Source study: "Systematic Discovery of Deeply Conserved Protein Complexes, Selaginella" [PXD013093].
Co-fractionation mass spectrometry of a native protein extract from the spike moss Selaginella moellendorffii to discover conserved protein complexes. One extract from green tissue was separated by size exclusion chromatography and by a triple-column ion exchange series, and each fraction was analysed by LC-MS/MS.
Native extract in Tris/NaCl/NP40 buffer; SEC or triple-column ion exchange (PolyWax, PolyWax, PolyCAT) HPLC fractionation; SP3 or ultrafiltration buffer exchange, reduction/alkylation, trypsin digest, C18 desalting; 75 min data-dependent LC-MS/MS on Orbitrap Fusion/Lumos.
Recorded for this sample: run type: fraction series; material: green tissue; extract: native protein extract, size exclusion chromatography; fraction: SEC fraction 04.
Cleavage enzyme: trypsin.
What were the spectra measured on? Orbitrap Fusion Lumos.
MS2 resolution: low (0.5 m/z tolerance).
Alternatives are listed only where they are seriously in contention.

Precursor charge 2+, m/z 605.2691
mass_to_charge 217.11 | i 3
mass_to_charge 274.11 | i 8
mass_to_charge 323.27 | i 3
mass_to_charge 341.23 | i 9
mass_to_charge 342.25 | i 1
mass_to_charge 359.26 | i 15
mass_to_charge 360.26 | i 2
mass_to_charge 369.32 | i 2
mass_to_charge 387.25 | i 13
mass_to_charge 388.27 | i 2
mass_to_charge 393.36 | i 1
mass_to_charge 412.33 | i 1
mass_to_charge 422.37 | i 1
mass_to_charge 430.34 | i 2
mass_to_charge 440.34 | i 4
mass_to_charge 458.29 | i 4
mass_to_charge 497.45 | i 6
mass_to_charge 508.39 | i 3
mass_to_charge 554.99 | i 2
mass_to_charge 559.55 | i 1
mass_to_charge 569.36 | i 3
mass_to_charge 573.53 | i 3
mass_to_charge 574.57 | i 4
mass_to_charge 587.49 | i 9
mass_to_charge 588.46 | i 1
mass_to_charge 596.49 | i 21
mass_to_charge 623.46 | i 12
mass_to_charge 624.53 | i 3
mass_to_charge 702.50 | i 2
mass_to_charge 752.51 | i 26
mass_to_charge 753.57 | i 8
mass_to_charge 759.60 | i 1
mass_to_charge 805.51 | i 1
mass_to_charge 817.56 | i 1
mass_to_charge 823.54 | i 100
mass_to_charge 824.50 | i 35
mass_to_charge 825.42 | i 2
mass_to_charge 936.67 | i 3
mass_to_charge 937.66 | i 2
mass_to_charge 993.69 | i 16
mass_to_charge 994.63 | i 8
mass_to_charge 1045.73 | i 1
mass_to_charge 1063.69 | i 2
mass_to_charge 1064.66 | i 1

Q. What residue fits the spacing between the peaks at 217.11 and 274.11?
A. Spacing 57.00 -> glycine (G), residue mass 57.02.

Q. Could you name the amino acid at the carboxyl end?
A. Lysine (K)

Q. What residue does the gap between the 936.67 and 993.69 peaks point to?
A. A gap of 57.02 fits glycine (G), residue mass 57.02.

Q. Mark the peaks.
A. 217.11 = b2; 274.11 = b3; 359.26 = a4; 369.32 = b4-H2O; 387.25 = b4; 388.27 = b4 M+1; 393.36 = y3; 430.34 = a5; 440.34 = b5-H2O; 458.29 = b5; 497.45 = y9++; 508.39 = y4; 569.36 = b6-H2O; 587.49 = b6; 588.46 = b6 M+1; 596.49 = parent-H2O++; 623.46 = y5; 624.53 = y5 M+1; 702.50 = b7; 752.51 = y6; 753.57 = y6 M+1; 823.54 = y7; 824.50 = y7 M+1; 936.67 = y8; 937.66 = y8 M+1; 993.69 = y9; 994.63 = y9 M+1; 1063.69 = b10; 1064.66 = b10 M+1

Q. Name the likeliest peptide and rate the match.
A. TDGIAEDDM[Oxidation]VK, 0.99